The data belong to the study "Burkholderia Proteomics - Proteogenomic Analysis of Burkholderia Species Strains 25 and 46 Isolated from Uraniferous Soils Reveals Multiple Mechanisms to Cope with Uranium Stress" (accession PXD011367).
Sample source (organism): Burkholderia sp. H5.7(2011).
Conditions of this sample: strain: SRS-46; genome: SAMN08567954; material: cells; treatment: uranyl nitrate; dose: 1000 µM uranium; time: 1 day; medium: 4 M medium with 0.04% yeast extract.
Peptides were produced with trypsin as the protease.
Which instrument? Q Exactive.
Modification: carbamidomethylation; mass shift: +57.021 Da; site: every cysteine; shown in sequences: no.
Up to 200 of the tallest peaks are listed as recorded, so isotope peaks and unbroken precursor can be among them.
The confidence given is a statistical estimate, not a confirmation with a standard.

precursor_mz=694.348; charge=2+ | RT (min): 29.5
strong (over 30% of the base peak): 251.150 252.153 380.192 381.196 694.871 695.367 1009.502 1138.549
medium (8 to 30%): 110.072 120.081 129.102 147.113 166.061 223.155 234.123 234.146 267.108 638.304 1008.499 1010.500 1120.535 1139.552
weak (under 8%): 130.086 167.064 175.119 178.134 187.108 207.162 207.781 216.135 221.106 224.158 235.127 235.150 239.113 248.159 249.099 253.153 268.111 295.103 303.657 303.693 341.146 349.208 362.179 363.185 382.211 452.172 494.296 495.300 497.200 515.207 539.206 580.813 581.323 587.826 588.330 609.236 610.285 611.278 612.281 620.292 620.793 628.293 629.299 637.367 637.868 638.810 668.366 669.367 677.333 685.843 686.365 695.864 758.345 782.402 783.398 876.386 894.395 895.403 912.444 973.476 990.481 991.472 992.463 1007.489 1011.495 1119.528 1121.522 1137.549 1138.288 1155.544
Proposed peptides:
#1 LHEPENSSLFSK | secure, 99%
Intensity explained: 50%
Bonds covered: 9 of 11
Observed mass: 1386.681 Da
Marked peaks: 110.07 = immonium H; 120.08 = immonium F; 129.10 = y1-H2O; 130.09 = y1-NH3; 147.11 = y1; 216.14 = y2-H2O; 223.16 = a2; 224.16 = a2 M+1; 234.15 = y2; 235.15 = y2 M+1; 239.11 = int. HE-CO; 249.10 = int. HE-H2O; 251.15 = b2; 252.15 = b2 M+1; 267.11 = int. HE; 268.11 = int. HE M+1; 341.15 = int. PEN; 362.18 = b3-H2O; 363.19 = b3-H2O M+1; 380.19 = b3; 381.20 = b3 M+1; 494.30 = y4; 495.30 = y4 M+1; 515.21 = int. PENSS; 581.32 = y5; 628.29 = int. PENSSL; 668.37 = y6; 685.84 = precursor-NH3++; 782.40 = y7; 876.39 = b8-H2O; 894.40 = b8; 895.40 = b8 M+1; 990.48 = y9-H2O; 991.47 = y9-NH3; 1007.49 = b9; 1008.50 = y9; 1119.53 = y10-H2O; 1137.55 = y10